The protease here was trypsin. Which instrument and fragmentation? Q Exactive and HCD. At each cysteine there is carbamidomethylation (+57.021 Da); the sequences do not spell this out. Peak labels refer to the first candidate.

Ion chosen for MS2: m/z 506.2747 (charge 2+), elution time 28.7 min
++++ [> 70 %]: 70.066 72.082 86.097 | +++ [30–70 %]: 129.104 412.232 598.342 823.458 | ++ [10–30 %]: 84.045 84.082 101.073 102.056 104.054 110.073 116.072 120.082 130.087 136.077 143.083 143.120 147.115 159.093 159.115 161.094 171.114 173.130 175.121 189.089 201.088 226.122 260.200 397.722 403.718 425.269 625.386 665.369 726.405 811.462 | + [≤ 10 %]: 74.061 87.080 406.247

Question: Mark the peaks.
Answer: {"y1": 175.121, "y4": 598.342, "y5": 726.405, "y6": 823.458, "y6++": 412.232, "b2": 189.089, "y6-NH3++": 403.718, "a2": 161.094, "int. PQ": 226.122, "Imm-P": 70.066, "Imm-T": 74.061, "Imm-Q-NH3": 84.045, "Imm-L/I": 86.097, "Imm-Q": 101.073, "Imm-F": 120.082, "Imm-Y": 136.077}

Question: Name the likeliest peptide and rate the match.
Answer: {"STPQFLYR": "95%"}